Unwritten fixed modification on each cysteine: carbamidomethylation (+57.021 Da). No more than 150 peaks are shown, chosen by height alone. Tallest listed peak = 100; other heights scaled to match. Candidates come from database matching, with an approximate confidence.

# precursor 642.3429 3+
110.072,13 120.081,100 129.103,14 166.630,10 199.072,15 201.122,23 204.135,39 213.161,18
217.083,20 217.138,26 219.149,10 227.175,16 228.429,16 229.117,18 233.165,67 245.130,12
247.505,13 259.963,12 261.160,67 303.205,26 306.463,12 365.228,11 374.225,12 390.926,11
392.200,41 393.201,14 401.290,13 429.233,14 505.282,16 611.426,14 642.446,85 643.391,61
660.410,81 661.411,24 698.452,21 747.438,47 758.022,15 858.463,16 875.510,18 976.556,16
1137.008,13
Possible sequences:
- IFMIVESETQSPLFVGK (very high)
Modified residues: none | Chemical formula: C89H141N19O26S | Intensity explained: 68% | Bonds covered: 9 of 16 | Source protein: Alpha-1-antiproteinase (Serpina1, P17475) | Taxon: Rattus norvegicus | Observed mass: 1924.007 Da | Termini: one end was not made by the enzyme | Order taken from the database: I1-F2, V5-E8, P12-F14, G16-K17
Annotated peaks: y2 (204.135); y3 (303.205); y6 (660.410); y7 (747.438); y7++ (374.225); y8 (875.510); y9 (976.556); b2 (261.160); b3 (392.200); b4 (505.282); y1-H2O (129.103); y8-NH3 (858.463); a2 (233.165); int. ES-H2O (199.072); int. VE-CO (201.122); int. IV (213.161); int. ES (217.083); int. MI-CO (217.138); int. VE (229.117); int. MI (245.130); int. IVES (429.233); imm F (120.081); b3 iso1 (393.201); y6 iso1 (661.411)

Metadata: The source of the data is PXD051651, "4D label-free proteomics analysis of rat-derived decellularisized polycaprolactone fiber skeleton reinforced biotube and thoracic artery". The sample comes from Rattus norvegicus. Protein cleavage by trypsin. Setup: Orbitrap Fusion, HCD.